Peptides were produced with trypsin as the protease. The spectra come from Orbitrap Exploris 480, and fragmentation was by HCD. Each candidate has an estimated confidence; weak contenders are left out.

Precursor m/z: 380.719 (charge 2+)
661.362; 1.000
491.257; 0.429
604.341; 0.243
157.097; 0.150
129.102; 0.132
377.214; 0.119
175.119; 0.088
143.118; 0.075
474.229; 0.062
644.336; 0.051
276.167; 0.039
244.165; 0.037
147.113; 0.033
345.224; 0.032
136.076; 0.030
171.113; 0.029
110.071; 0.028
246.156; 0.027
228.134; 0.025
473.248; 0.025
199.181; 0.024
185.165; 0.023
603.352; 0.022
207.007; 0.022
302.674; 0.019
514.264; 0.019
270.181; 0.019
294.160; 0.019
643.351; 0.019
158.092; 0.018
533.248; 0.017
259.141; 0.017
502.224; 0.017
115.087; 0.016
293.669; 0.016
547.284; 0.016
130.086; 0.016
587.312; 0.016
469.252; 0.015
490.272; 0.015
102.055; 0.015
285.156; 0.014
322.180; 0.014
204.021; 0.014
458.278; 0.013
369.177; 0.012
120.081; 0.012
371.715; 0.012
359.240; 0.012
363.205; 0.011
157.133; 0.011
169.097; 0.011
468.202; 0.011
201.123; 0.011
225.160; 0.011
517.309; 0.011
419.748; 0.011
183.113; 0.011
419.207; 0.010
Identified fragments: y1 = 175.119 | y2 = 276.167 | y3 = 377.214 | y4 = 491.257 | y5 = 604.341 | y5^2 = 302.674 | y6 = 661.362 | b2 = 157.097 | b3 = 270.181 | y1-17 = 158.092 | y2-17 = 259.141 | y4-18 = 473.248 | y4-17 = 474.229 | y5-17 = 587.312 | y5-18^2 = 293.669 | y5-17^2 = 294.160 | y6-18 = 643.351 | y6-17 = 644.336 | y6-18^2 = 322.180 | a2 = 129.102 | precursor-18^2 = 371.715 | internal-GL-28 = 143.118 | internal-GL = 171.113 | internal-LN = 228.134 | internal-GLN = 285.156
Shortlist:
1. VGLNTTR (99%)
Modified residues: none; Chemical formula: C31H57N11O11; Calculated monoisotopic mass: 759.4239 Da; Bonds covered: 6 of 6; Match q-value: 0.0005; Stretches of unproven order: none